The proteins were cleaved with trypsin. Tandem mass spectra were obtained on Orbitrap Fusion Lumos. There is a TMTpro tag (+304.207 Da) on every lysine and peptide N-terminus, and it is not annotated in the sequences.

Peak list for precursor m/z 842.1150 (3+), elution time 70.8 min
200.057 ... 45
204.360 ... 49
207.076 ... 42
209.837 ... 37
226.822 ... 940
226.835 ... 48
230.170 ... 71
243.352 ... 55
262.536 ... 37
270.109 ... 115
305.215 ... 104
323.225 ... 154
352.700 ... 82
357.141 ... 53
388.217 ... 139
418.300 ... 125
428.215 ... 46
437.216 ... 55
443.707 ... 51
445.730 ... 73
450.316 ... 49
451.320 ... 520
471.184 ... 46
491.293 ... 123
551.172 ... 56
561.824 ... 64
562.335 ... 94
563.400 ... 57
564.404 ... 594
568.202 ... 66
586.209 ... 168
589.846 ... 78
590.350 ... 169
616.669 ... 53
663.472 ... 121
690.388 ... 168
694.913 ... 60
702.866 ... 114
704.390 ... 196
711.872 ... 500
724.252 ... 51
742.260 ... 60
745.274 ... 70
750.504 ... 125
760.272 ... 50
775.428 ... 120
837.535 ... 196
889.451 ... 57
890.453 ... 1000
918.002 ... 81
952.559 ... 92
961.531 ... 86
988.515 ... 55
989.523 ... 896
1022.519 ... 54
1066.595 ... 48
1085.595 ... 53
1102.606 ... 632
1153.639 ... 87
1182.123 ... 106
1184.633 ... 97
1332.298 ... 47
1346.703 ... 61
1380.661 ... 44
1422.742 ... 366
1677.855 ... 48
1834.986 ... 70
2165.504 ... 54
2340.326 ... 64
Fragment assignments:
- 451.32: y1+ +K
- 564.40: y2+ +L
- 663.47: y3+ +V
- 750.50: y4+ +S
- 837.54: y5+ +S
- 952.56: y6+ +D
- 1153.64: y8+ +SN
- 1422.74: y11+ +PGD
- 711.87: y11++
- 418.30: b1+ +L
- 590.35: b3+ +GD
- 704.39: b4+ +N
- 775.43: b5+ +A
- 890.45: b6+ +D
- 989.52: b7+ +V
- 1102.61: b8+ +I
- 702.87: y11-H2O++
- 961.53: a7+
- 270.11: int(PGD)
- 357.14: int(PGDS)
- 471.18: int(PGDSN)
- 586.21: int(PGDSND)
- 305.22: whole tag
Candidates:
1. LGDNADVIPGDSNDSSVLK (confidence 99%)
PTMs: only the fixed ones | Elemental formula: C95[13C]14H180N24[15N]4O39 | Mass error: -3.2 ppm | Intensity explained: 62% | Bonds covered: 14 of 18 | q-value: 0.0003 | Observed mass: 2523.323 Da | Residues the ladder does not order: G2-D3, P9-D11, S12-N13